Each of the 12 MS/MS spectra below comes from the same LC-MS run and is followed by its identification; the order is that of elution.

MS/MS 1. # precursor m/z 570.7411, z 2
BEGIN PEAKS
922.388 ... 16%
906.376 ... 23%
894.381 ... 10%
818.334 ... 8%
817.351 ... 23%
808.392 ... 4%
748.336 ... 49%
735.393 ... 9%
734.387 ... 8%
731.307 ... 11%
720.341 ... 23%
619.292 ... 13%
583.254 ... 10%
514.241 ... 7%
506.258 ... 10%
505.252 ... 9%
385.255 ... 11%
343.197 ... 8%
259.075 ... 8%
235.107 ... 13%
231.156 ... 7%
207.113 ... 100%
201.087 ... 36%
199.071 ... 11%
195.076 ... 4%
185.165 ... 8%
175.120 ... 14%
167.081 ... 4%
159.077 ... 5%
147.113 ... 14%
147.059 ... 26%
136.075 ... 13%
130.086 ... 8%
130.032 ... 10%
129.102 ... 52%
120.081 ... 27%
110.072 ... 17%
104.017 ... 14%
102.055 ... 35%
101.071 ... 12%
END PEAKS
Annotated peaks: 906.376 [y7]; 235.107 [b2 +SF]; 505.252 [b4 +NR]; 619.292 [b5 +N]; 748.336 [b6 +E]; 922.388 [b7 +C[+71.0371]]; 201.087 [y2-H2O]; 731.307 [b6-NH3]; 207.113 [a2]; 720.341 [a6]; 102.055 [immonium E]; 120.081 [immonium F]
Best candidate: SFNRNEC[+71.0371]EA
Assignment confidence: 90%

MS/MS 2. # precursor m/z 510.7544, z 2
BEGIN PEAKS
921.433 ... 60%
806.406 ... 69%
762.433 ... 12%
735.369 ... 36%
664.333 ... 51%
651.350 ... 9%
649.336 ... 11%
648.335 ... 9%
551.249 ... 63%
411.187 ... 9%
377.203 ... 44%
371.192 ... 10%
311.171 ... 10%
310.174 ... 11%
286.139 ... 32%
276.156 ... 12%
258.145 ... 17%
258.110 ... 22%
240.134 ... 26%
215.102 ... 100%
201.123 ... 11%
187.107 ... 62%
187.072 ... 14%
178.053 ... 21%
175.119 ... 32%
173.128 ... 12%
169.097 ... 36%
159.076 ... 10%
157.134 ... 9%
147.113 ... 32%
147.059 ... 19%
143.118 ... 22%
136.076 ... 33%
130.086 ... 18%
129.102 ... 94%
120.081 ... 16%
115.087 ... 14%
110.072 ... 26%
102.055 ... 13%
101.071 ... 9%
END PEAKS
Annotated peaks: 147.113 [y1 +K]; 276.156 [y2 +E]; 377.203 [y3 +T]; 551.249 [y4 +C[+71.0371]]; 664.333 [y5 +L]; 735.369 [y6 +A]; 806.406 [y7 +A]; 921.433 [y8 +D]; 215.102 [b2 +VD]; 286.139 [b3 +A]; 129.102 [y1-H2O]; 130.086 [y1-NH3]; 187.107 [a2]; 258.145 [a3]; 159.076 [int. DA-CO]; 187.072 [int. DA]; 258.110 [int. DAA]; 371.192 [int. DAAL]; 102.055 [immonium E]
Best candidate: VDAALC[+71.0371]TEK
Assignment confidence: 90%

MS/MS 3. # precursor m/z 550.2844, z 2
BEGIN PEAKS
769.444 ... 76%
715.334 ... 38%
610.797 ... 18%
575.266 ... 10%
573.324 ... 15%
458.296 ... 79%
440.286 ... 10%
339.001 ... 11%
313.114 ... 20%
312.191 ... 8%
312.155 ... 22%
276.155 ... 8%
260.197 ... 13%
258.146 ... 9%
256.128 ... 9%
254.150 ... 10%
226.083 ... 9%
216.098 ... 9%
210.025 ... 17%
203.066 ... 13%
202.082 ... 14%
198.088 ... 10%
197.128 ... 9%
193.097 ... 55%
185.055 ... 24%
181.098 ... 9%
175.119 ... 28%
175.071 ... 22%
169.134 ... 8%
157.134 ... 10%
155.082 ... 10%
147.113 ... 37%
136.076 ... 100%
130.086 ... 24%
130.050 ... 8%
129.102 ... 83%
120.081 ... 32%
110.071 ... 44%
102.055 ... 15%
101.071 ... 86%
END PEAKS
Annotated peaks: 147.113 [y1 +K]; 260.197 [y2 +L]; 458.296 [y4 +PT]; 573.324 [y5 +D]; 769.444 [y7 +PV]; 203.066 [b2 +DS]; 129.102 [y1-H2O]; 130.086 [y1-NH3]; 440.286 [y4-H2O]; 185.055 [b2-H2O]; 313.114 [b3-H2O]; 175.071 [a2]; 312.155 [int. PVD]; 312.191 [int. PTL]; 101.071 [immonium Q]
Best candidate: DSQPVDPTLK
Assignment confidence: 99%

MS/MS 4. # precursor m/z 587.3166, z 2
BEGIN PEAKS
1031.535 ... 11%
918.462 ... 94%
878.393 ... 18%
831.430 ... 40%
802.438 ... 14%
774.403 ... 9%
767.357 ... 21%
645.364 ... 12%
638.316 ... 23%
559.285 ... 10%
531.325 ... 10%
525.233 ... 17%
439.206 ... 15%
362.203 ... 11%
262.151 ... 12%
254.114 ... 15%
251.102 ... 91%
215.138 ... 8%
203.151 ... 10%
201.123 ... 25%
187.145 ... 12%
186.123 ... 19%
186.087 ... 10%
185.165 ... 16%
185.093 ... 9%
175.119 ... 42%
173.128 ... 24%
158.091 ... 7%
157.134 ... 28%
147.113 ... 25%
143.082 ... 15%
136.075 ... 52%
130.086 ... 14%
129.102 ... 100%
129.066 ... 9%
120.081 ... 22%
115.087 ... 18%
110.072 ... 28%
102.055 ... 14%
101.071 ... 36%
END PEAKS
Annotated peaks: 175.119 [y1 +R]; 531.325 [y5]; 645.364 [y6 +N]; 774.403 [y7 +E]; 831.430 [y8 +G]; 918.462 [y9 +S]; 1031.535 [y10 +I]; 143.082 [b2 +AA]; 158.091 [y1-NH3]; 115.087 [a2]; 102.055 [immonium E]
Best candidate: AAISGENSGLVR
Assignment confidence: 99%

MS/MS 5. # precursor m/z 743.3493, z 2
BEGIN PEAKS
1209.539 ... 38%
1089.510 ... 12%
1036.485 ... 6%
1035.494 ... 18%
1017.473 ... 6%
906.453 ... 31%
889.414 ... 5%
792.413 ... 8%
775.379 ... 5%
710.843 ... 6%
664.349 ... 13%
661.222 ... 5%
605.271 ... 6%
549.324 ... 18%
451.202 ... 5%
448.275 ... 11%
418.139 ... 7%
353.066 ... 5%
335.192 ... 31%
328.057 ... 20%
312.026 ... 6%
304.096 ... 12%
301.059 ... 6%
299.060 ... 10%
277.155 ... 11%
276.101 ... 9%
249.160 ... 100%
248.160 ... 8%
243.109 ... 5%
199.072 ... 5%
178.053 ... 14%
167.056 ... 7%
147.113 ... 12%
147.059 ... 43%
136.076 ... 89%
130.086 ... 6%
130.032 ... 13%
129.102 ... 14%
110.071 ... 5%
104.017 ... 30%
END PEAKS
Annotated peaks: 147.113 [y1 +K]; 248.160 [y2 +T]; 335.192 [y3 +S]; 448.275 [y4 +I]; 549.324 [y5 +T]; 664.349 [y6 +D]; 792.413 [y7 +Q]; 906.453 [y8 +N]; 1035.494 [y9 +E]; 1209.539 [y10 +C[+71.0371]]; 605.271 [y10^2]; 277.155 [b2 +YI]; 451.202 [b3 +C[+71.0371]]; 129.102 [y1-H2O]; 130.086 [y1-NH3]; 775.379 [y7-NH3]; 249.160 [a2]; 243.109 [int. NQ]; 276.101 [int. C[+71.0371]E-CO]; 304.096 [int. C[+71.0371]E]; 418.139 [int. C[+71.0371]EN]; 136.076 [immonium Y]
Best candidate: YIC[+71.0371]ENQDTISTK
Assignment confidence: 90%

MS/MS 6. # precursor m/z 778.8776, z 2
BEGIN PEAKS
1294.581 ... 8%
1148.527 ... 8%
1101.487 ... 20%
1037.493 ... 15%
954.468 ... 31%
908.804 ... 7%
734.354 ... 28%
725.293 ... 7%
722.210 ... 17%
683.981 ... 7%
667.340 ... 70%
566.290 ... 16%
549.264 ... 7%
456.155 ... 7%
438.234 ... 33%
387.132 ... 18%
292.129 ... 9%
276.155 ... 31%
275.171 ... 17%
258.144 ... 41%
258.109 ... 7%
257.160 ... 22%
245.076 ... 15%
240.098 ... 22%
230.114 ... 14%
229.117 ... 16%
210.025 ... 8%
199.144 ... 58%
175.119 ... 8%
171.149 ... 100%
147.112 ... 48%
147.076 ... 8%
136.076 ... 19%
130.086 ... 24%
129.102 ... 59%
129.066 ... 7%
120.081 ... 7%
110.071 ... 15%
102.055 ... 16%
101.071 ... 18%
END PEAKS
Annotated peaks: 147.112 [y1 +K]; 275.171 [y2 +Q]; 438.234 [y3 +Y]; 566.290 [y4 +Q]; 667.340 [y5 +T]; 954.468 [y7 +C[+71.0371]I]; 199.144 [b2 +VV]; 129.102 [y1-H2O]; 130.086 [y1-NH3]; 257.160 [y2-H2O]; 258.144 [y2-NH3]; 549.264 [y4-NH3]; 171.149 [a2]; 229.117 [int. VE]; 230.114 [int. TQ]; 240.098 [int. EQ-H2O]; 258.109 [int. EQ]; 292.129 [int. QY]; 101.071 [immonium Q]; 102.055 [immonium E]; 136.076 [immonium Y]
Best candidate: VVEQM[+15.9949]C[+71.0371]ITQYQK
Assignment confidence: 90%

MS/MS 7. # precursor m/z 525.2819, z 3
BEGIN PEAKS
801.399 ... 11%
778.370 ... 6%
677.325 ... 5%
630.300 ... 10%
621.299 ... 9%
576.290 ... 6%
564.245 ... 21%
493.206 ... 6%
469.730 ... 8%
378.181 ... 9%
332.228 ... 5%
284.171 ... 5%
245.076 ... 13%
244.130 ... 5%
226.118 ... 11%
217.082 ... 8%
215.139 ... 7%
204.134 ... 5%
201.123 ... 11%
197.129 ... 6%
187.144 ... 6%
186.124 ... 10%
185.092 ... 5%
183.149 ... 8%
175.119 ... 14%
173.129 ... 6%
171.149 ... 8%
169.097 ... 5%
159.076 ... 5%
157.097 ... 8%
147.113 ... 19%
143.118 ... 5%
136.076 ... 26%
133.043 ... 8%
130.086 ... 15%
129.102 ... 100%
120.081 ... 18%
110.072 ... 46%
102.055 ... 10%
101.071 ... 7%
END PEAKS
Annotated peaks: 147.113 [y1 +K]; 204.134 [y2 +G]; 378.181 [y3 +C[+71.0371]]; 493.206 [y4 +D]; 564.245 [y5 +A]; 677.325 [y6 +I]; 778.370 [y7 +T]; 244.130 [b2 +DK]; 129.102 [y1-H2O]; 130.086 [y1-NH3]; 186.124 [y2-H2O]; 226.118 [b2-H2O]
Best candidate: DKPLKDVTIADC[+71.0371]GK
Assignment confidence: 90%

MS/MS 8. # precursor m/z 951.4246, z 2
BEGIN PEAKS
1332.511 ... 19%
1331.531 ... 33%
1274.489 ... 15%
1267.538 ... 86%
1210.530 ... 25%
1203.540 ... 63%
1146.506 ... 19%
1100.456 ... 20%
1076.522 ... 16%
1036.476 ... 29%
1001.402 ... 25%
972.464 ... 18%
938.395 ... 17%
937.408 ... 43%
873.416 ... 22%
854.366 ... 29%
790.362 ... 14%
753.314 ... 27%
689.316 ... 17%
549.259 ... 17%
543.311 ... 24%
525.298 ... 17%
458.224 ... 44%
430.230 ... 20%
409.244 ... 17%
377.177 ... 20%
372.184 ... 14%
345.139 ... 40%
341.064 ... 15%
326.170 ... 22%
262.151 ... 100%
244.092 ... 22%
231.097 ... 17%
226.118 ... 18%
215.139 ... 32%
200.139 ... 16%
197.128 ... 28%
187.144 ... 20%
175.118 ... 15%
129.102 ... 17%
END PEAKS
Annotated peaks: 175.118 [y1 +R]; 262.151 [y2 +S]; 377.177 [y3 +D]; 549.259 [y5 +TA]; 753.314 [y7 +GM[+15.9949]]; 854.366 [y8 +T]; 1001.402 [y9 +M[+15.9949]]; 1331.531 [y12 +GC[+71.0371]V]; 215.139 [b2 +IT]; 458.224 [b4 +EN]; 689.316 [y7-CH4SO]; 937.408 [y9-CH4SO]; 1036.476 [y10-CH4SO]; 1267.538 [y12-CH4SO]; 197.128 [b2-H2O]; 326.170 [b3-H2O]; 187.144 [a2]; 430.230 [a4]; 231.097 [int. TE]; 244.092 [int. EN]; 345.139 [int. TEN]
Best candidate: ITENIGC[+71.0371]VM[+15.9949]TGM[+15.9949]TADSR
Assignment confidence: 90%

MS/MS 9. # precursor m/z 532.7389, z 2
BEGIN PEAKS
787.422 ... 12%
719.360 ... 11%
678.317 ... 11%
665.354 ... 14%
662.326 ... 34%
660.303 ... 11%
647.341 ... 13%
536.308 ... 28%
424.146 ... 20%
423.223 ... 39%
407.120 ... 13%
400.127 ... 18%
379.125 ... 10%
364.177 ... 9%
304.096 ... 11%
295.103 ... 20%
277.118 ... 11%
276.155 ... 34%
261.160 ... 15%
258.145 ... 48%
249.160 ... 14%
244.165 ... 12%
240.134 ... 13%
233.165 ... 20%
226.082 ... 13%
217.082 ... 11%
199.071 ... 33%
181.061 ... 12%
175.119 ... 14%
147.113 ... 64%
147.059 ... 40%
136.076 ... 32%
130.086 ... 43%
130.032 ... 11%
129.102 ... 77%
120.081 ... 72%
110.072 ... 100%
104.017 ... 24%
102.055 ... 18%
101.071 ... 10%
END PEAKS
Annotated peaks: 147.113 [y1 +K]; 276.155 [y2 +E]; 423.223 [y3 +F]; 536.308 [y4 +L]; 665.354 [y5 +E]; 226.082 [b2 +[-17.0265]-QN]; 400.127 [b3 +C[+71.0371]]; 129.102 [y1-H2O]; 130.086 [y1-NH3]; 258.145 [y2-H2O]; 647.341 [y5-H2O]; 101.071 [immonium Q]; 102.055 [immonium E]; 120.081 [immonium F]
Best candidate: [-17.0265]-QNC[+71.0371]ELFEK
Assignment confidence: 90%

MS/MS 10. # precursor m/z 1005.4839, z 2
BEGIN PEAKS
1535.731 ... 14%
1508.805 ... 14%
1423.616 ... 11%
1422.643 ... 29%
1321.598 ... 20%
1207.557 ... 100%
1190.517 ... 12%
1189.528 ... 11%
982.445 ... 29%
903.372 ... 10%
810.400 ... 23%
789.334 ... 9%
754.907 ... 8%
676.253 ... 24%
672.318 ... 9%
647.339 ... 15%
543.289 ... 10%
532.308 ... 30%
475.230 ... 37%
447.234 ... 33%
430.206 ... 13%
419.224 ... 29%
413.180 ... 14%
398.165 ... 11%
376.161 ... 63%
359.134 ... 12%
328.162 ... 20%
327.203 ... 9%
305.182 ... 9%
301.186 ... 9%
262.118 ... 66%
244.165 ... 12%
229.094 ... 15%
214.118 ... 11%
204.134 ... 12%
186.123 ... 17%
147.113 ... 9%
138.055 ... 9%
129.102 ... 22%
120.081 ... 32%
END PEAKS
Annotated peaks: 147.113 [y1 +K]; 204.134 [y2 +G]; 305.182 [y3 +T]; 419.224 [y4 +N]; 532.308 [y5 +I]; 647.339 [y6 +D]; 810.400 [y7 +Y]; 982.445 [y9 +GD]; 1207.557 [y11 +PQ]; 1321.598 [y12 +N]; 1422.643 [y13 +T]; 1535.731 [y14 +I]; 262.118 [b2 +FN]; 376.161 [b3 +N]; 475.230 [b4 +V]; 129.102 [y1-H2O]; 186.123 [y2-H2O]; 359.134 [b3-NH3]; 447.234 [a4]; 214.118 [int. NV]; 229.094 [int. NN]; 327.203 [int. NVI]; 328.162 [int. NNV]; 398.165 [int. PQGD]; 676.253 [int. PQGDYD]; 120.081 [immonium F]
Best candidate: FNNVITNPQGDYDINTGK
Assignment confidence: 99%

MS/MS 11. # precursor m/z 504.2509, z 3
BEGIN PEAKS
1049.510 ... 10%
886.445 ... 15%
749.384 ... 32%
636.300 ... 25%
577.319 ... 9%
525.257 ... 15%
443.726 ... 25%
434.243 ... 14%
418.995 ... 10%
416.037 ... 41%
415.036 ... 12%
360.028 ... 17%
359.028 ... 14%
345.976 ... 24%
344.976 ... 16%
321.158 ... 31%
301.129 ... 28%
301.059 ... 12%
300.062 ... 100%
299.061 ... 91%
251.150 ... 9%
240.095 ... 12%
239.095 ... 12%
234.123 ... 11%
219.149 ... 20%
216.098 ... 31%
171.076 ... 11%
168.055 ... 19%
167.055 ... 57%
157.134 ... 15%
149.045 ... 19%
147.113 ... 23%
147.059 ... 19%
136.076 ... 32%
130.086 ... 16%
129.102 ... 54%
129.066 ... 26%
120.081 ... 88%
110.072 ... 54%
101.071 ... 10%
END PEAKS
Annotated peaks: 147.113 [y1 +K]; 321.158 [y2 +C[+71.0371]]; 434.243 [y3 +L]; 636.300 [y5 +SD]; 749.384 [y6 +L]; 886.445 [y7 +H]; 443.726 [y7^2]; 1049.510 [y8 +Y]; 525.257 [y8^2]; 216.098 [b2 +TN]; 129.102 [y1-H2O]; 130.086 [y1-NH3]; 110.072 [immonium H]; 120.081 [immonium F]; 136.076 [immonium Y]
Best candidate: TNFVYHLSDLC[+71.0371]K
Assignment confidence: 90%

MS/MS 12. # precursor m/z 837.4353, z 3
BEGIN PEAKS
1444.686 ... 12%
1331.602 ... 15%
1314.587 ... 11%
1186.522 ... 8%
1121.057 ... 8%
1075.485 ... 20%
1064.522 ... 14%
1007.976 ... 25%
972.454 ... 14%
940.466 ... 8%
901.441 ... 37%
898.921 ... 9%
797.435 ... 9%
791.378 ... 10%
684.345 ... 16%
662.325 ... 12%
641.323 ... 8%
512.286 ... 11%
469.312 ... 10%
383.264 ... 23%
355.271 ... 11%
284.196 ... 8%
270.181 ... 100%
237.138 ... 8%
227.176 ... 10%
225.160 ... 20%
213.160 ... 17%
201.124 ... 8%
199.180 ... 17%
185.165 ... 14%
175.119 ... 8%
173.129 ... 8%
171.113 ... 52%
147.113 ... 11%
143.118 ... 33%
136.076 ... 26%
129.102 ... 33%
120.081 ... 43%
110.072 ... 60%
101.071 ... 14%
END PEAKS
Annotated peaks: 147.113 [y1 +K]; 512.286 [y4 +EHV]; 641.323 [y5 +E]; 901.441 [y7 +PY]; 1075.485 [y8 +C[+71.0371]]; 1331.602 [y10 +QQ]; 1444.686 [y11 +L]; 791.378 [y12^2 +H]; 898.921 [y14^2 +SQ]; 972.454 [y15^2 +F]; 1007.976 [y16^2 +A]; 1121.057 [y18^2 +LI]; 171.113 [b2 +GL]; 270.181 [b3 +V]; 383.264 [b4 +L]; 1064.522 [b18^2]; 129.102 [y1-H2O]; 1186.522 [y9-NH3]; 1314.587 [y10-NH3]; 143.118 [a2]; 355.271 [a4]; 185.165 [int. LV-CO]; 199.180 [int. LI-CO]; 213.160 [int. LV]; 227.176 [int. LI]; 101.071 [immonium Q]; 110.072 [immonium H]; 120.081 [immonium F]; 136.076 [immonium Y]
Best candidate: GLVLIAFSQHLQQC[+71.0371]PYEEHVK
Assignment confidence: 90%

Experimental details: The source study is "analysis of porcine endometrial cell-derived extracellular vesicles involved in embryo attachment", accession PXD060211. The sample was obtained from Sus scrofa domesticus. The study asks how hormone treatment of primary porcine endometrial cells changes the protein cargo of their secreted extracellular vesicles and their effect on embryo attachment. Vesicles from untreated cells and from cells treated with diestrus-like estradiol plus progesterone were compared by proteomics, with three biological replicates per group. Sample details: strain: primary endometrial cells; material: extracellular vesicles from cell culture medium; medium: DMEM without fetal bovine serum. The protein sample was treated with trypsin for digestion. What were the spectra measured on? Q Exactive.